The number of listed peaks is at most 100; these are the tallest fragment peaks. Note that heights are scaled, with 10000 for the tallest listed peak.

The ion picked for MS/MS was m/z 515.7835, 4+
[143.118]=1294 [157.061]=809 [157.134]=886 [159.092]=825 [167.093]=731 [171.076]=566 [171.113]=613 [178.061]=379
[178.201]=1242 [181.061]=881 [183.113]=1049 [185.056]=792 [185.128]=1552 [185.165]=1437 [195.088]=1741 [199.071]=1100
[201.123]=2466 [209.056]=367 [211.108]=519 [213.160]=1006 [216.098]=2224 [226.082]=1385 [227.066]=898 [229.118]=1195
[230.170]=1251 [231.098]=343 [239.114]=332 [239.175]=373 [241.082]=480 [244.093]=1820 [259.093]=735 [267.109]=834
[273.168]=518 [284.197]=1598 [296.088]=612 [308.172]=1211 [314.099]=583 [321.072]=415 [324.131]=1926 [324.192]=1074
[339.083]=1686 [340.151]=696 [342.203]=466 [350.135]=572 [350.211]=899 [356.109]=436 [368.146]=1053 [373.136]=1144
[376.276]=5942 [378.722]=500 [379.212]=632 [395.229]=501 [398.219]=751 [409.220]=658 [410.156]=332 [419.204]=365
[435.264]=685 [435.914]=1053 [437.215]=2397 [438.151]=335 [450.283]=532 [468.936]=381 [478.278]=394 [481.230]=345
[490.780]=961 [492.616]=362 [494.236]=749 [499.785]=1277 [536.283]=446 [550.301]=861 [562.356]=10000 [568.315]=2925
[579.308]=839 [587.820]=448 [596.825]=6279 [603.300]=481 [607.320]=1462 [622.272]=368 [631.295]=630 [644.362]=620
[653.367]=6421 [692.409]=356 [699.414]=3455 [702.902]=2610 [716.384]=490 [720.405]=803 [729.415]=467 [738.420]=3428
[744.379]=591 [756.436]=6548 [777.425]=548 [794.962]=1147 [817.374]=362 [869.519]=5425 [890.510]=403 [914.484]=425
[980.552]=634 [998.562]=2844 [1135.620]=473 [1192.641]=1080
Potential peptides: {"NEEVLAVLGHELGHWK(tmt)": 0.99}
Molecular formula: C91[13C]4H147N24[15N]O26
Monoisotopic mass: 2059.1054 Da
Precursor error: -0.2 ppm
Matched intensity: 80%
Protein match: CAAX prenyl protease 1 homolog (Zmpste24, Q80W54)
Organism: Mus musculus
Measured neutral mass: 2059.105 Da
Stretches of unproven order: N1-E2
Explained peaks: 562.356 is y2, 756.436 is y4, 653.367 is y9(2+), 596.825 is y8(2+), 376.276 is y1, 869.519 is y5, 699.414 is y3, 738.420 is y11(2+), 568.315 is y7(2+), 998.562 is y6, 702.902 is y10(2+), 201.123 is int(EV-CO), 437.215 is int(LGHE), 216.098 is a2, 324.131 is int(GHE), 244.093 is b2, 195.088 is int(GH), 284.197 is int(VLA), 185.128 is int(LA), 185.165 is int(VL-CO), 226.082 is b2-H2O, 143.118 is int(AV-CO), 499.785 is y6(2+), 230.170 is cleaved tag, 308.172 is int(LGH), 229.118 is int(EV), 794.962 is y12(2+), 373.136 is b3, 1192.641 is y8, 324.192 is int(EVL-H2O), 435.914 is y9(3+), 213.160 is int(VL), 490.780 is y6-H2O(2+), 350.211 is y3(2+), 227.066 is b2-NH3, 157.134 is int(LA-CO), 267.109 is int(HE), 159.092 is imm. W, 398.219 is y8(3+), 259.093 is int(EE), 167.093 is int(GH-CO), 435.264 is y5(2+), 980.552 is y6-H2O, 379.212 is y7(3+), 644.362 is y9-H2O(2+), 171.113 is int(AV), 211.108 is int(EV-H2O), 273.168 is y2-NH3(2+), 378.722 is y4(2+), 241.082 is int(EE-H2O), 1135.620 is y7, 729.415 is y11-H2O(2+), 342.203 is int(EVL), 587.820 is y8-H2O(2+), 356.109 is b3-NH3, 468.936 is y10(3+), 492.616 is y11(3+), 231.098 is int(EE-CO), 239.114 is int(HE-CO)

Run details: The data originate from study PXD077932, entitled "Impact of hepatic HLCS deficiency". Species sampled: Mus musculus. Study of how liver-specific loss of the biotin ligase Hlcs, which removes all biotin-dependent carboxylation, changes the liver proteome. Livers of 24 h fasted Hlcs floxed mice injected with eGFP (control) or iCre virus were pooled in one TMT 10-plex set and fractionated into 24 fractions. Experimental condition: run type: fraction series; material: liver; genotype: Hlcs floxed; time: 24 h fasted; tmt mix: eGFP-injected control and iCre-injected Hlcs liver knockout; fraction: 2. Proteolysis: trypsin. Measured on Orbitrap Fusion Lumos (HCD).